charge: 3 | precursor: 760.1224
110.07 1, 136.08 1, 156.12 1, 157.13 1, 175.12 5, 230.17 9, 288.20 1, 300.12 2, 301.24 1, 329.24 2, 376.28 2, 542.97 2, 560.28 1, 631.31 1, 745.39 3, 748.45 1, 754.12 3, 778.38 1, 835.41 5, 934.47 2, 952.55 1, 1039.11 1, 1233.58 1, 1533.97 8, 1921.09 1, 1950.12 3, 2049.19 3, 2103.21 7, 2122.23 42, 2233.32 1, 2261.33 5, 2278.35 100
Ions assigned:
376.28 y1
1533.97 y8
1950.12 y12
329.24 b1
745.39 b5
301.24 a1
754.12 p-H2O+++
2278.35 p
230.17 whole tag
Peptide: (+229.16)-VTAEDK(+229.16)GTGNK(+229.16)NK(+229.16) 90%
Modifications: a TMT 6/10/11-plex tag on the N-terminus, a TMT 6/10/11-plex tag on K6, a TMT 6/10/11-plex tag on K11 and a TMT 6/10/11-plex tag on K13
Chemical formula: C87[13C]16H176N22[15N]4O30
Precursor error: -0.4 ppm
Matched intensity: 60%
From protein: Endoplasmic reticulum chaperone BiP (HSPA5, P11021)
Position in protein: 511-523
Protein's organism: Homo sapiens
Order taken from the database: T2-D5, K6-N12

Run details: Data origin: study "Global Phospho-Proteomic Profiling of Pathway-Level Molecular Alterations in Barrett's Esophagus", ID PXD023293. The analysed material came from Homo sapiens. Recorded for this sample: material: esophageal biopsy; multiplexed: Barrett's esophagus, paired adjacent normal and non-Barrett's control biopsies. The digesting enzyme was trypsin. The instrument was Q Exactive HF-X. Note that fragments of known charge are reported as if singly charged.